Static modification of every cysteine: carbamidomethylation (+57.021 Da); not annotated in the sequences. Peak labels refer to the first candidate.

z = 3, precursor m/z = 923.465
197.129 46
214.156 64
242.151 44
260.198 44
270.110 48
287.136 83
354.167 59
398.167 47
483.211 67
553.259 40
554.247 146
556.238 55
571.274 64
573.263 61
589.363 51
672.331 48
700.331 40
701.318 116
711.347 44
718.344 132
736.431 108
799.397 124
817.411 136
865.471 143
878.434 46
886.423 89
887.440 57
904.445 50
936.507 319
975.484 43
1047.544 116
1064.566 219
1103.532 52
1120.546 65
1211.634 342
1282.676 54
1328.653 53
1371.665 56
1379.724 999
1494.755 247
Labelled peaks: no ion series assigned
Candidate sequences: none found
Measured neutral mass: 2767.373 Da

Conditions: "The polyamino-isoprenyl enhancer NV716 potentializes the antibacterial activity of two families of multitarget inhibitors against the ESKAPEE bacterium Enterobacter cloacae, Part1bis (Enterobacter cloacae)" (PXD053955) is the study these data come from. In terms of species, the sample is from Enterobacter cloacae. Conditions of this sample: strain: ATCC 23355; material: cell lysate; extract: streptavidin enrichment of click-labelled proteins. The digesting enzyme was trypsin. Data acquired on Q Exactive Plus. Peaks come from MaxQuant's processed lists, in which most multiply charged fragments are given as 1+.